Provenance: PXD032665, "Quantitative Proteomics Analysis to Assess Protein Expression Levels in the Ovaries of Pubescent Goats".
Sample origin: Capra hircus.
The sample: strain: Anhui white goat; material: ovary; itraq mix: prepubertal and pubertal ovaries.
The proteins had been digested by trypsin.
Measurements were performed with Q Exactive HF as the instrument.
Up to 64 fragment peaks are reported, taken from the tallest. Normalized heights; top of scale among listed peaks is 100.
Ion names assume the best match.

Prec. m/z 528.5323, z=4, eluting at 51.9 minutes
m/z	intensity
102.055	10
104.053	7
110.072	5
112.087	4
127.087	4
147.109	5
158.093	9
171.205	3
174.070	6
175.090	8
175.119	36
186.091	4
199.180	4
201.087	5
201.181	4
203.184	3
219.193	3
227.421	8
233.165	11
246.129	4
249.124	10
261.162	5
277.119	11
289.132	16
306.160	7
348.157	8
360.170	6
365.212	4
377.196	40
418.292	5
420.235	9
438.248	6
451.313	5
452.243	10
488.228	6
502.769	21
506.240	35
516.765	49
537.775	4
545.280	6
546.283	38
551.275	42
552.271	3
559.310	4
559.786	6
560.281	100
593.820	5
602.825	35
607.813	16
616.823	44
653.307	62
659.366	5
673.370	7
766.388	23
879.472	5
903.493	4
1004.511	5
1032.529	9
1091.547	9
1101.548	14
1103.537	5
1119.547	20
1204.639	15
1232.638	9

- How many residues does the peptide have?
  15 residues in total.

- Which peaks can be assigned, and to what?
  175.119 -> y1; 306.160 -> y2; 377.196 -> y3; 506.240 -> y4; 653.307 -> y5; 766.388 -> y6; 879.472 -> y7; 420.235 -> b1; 903.493 -> b5; 452.243 -> b5++; 1032.529 -> b6; 516.765 -> b6++; 1119.547 -> b7; 560.281 -> b7++; 1232.638 -> b8; 616.823 -> b8++; 673.370 -> b9++; 158.093 -> y1-NH3; 289.132 -> y2-NH3; 360.170 -> y3-NH3; 488.228 -> y4-H2O; 559.310 -> b2-NH3; 1101.548 -> b7-H2O; 551.275 -> b7-H2O++; 607.813 -> b8-H2O++; 1204.639 -> a8; 201.087 -> int. EA; 249.124 -> int. FE-CO; 277.119 -> int. FE; 348.157 -> int. FEA; 102.055 -> immonium E; 104.053 -> immonium M; 112.087 -> immonium R-NH3

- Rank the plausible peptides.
  [iTRAQ8plex]-DRPTEESLLLFEAMR
Conf.: near certain, 99%

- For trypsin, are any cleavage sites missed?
  Missed cleavages: none.

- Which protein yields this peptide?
  Glutamine--tRNA ligase (QARS1, A0A452FR55), residues 377 to 391 (other genes whose proteins hold it: 1).